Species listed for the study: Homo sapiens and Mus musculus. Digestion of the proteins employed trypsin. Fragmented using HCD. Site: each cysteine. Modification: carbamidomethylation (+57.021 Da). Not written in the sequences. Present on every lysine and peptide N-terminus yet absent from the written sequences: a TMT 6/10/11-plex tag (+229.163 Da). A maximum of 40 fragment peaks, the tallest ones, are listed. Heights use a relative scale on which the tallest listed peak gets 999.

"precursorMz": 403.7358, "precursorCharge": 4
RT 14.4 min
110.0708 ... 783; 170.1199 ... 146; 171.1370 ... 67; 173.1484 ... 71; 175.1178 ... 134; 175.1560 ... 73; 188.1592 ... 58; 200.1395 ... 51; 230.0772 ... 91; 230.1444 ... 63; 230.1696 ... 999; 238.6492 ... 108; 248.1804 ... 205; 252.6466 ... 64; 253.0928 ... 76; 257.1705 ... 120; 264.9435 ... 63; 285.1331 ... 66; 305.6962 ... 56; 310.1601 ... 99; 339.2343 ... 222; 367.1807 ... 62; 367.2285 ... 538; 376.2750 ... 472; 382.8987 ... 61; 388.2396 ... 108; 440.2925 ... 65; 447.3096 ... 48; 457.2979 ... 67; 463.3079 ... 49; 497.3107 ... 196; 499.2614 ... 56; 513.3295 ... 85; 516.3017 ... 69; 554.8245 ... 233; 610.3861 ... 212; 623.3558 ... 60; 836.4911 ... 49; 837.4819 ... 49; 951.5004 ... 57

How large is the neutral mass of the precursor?
The m/z less the proton mass (1.00728), all multiplied by 4, is 1610.914 Da.

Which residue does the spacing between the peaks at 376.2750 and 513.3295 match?
Observed difference: 137.0545. Matching residue: histidine (H). Residue mass: 137.0589.

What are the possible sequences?
HHDNIRPHK
How sure: firm, 99%
Alternative assignments: -

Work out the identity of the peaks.
110.0708 imm H, 230.0772 internal DN, 230.1696 whole tag, 252.6466 b2^2+, 253.0928 internal HD, 257.1705 y2^2+, 305.6962 y3^2+, 310.1601 b3^2+, 339.2343 a1, 367.1807 b4^2+, 367.2285 b1, 376.2750 y1, 440.2925 y5^2+, 497.3107 y6^2+, 499.2614 internal DNIR, 513.3295 y2, 554.8245 y7^2+, 610.3861 y3, 623.3558 y8^2+

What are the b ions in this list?
b1, b2, b3 and b4.

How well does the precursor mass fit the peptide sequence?
The theoretical m/z is 403.7363, which gives an error of -1.1 ppm.

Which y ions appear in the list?
y1, y2, y3, y5, y6, y7 and y8.

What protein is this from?
Zinc finger and BTB domain-containing protein 17 (ZBTB17, Q13105, Homo sapiens), residues 579 to 587 (other genes whose proteins hold it: 1).